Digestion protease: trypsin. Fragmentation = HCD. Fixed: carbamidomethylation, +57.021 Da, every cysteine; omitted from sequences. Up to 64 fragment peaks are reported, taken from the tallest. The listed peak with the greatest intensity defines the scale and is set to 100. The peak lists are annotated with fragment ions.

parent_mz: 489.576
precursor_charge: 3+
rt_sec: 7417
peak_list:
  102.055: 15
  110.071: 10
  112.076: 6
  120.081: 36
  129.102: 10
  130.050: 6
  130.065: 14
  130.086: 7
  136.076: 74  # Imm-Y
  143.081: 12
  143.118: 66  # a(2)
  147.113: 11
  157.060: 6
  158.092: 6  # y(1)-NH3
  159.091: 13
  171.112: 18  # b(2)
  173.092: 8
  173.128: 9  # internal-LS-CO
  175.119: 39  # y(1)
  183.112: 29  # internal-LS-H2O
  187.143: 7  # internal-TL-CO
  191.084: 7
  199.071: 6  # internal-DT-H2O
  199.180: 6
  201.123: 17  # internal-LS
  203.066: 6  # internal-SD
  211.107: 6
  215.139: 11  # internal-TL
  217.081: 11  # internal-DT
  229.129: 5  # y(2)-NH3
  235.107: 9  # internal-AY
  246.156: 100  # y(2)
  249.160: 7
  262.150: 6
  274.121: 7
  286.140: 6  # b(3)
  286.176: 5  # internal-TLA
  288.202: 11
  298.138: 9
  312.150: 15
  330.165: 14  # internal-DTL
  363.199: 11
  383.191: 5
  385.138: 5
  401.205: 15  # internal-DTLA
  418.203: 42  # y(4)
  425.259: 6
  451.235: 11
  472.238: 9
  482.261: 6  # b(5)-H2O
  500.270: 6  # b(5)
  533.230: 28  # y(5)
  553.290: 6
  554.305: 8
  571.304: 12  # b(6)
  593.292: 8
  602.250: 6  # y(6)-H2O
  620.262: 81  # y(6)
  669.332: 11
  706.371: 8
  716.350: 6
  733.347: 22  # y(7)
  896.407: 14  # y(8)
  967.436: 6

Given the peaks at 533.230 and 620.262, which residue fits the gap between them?
The peaks are 87.032 apart, matching serine (S) with residue mass 87.032.

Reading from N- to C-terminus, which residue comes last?
R = arginine.

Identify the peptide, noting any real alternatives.
AVDTLAYLSDGDAR (firm)

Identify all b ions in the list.
b2, b3, b5 and b6.